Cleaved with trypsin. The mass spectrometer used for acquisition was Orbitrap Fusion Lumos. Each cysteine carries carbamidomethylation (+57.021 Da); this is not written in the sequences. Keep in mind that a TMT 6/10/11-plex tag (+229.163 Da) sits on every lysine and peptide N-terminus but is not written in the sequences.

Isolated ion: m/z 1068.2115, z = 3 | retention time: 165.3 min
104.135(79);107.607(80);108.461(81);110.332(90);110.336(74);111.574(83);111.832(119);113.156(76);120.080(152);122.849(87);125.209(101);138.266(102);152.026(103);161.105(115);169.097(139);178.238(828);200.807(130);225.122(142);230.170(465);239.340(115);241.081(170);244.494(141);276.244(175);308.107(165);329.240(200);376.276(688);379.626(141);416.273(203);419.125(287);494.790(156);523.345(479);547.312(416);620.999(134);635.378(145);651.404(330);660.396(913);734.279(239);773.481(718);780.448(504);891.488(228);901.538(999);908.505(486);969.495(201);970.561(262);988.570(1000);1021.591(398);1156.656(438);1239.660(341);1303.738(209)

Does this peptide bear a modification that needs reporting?
No, nothing to report.

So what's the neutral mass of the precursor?
The expression (m/z − 1.00728) × 3 evaluates to 3201.613 Da.

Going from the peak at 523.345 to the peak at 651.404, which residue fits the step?
The gap is 128.059, which matches glutamine (Q), residue mass 128.059.

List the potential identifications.
VSMILQSPAFCEELESMIQEQFK
Estimated confidence: 0.99
Other candidates: none in contention

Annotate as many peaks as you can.
376.276 (y(1)+ +K); 523.345 (y(2)+ +F); 651.404 (y(3)+ +Q); 780.448 (y(4)+ +E); 908.505 (y(5)+ +Q); 1021.591 (y(6)+ +I); 1239.660 (y(8)+ +SM); 329.240 (b(1)+ +V); 416.273 (b(2)+ +S); 547.312 (b(3)+ +M); 660.396 (b(4)+ +I); 773.481 (b(5)+ +L); 901.538 (b(6)+ +Q); 988.570 (b(7)+ +S); 1156.656 (b(9)+ +PA); 1303.738 (b(10)+ +F); 970.561 (b(7)-H2O+); 169.097 (int. PA); 308.107 (int. FC); 419.125 (int. CEE); 734.279 (int. PAFCEE); 120.080 (Imm-F); 230.170 (tag ion)

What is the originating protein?
Class II aldolase/adducin N-terminal domain-containing protein (ADD1, A0ABI7ZVS1), residues 58 to 80.

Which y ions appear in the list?
y1, y2, y3, y4, y5, y6 and y8.

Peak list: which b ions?
b1, b2, b3, b4, b5, b6, b7, b9 and b10.

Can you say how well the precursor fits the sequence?
With a calculated m/z of 1068.2128, the error comes to -1.2 ppm.